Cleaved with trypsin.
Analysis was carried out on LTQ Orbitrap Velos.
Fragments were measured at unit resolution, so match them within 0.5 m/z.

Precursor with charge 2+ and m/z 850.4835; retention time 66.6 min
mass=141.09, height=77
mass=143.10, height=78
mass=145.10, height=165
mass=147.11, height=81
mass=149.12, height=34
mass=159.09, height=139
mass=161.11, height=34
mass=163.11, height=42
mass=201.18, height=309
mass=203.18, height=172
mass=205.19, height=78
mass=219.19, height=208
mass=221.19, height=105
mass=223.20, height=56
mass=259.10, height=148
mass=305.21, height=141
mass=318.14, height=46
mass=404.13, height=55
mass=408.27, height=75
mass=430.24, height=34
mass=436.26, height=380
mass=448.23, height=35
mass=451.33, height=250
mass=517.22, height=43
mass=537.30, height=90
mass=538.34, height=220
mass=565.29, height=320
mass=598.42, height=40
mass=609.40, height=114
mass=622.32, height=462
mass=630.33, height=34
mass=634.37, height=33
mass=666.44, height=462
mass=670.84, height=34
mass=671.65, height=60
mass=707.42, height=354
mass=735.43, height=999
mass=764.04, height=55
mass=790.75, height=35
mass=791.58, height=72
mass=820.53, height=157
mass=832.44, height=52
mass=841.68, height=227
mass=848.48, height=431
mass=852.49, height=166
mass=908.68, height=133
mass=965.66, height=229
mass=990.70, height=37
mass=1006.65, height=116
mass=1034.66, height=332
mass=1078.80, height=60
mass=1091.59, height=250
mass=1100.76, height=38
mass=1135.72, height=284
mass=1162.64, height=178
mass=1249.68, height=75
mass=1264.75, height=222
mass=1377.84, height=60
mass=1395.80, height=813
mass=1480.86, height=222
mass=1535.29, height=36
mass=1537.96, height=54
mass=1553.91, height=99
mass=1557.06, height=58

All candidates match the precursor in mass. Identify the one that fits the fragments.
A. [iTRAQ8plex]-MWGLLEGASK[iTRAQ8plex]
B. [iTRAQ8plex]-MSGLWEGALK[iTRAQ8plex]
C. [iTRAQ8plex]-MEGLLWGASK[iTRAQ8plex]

C.

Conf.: confident, 99%
Fragment ions:
- 735.43: b4
- 666.44: y4
- 622.32: b3
- 848.48: b5
- 436.26: b1
- 707.42: a4
- 1034.66: b6
- 565.29: b2
- 1135.72: y8
- 451.33: y1
- 1091.59: b7
- 965.66: y6
- 841.68: p-H2O++
- 1264.75: y9
- 538.34: y2
- 1162.64: b8
- 852.49: y5
- 820.53: a5
- 159.09: Imm-W
- 1006.65: a6
- 609.40: y3
- 537.30: a2
- 408.27: a1
- 1249.68: b9
- 1078.80: y7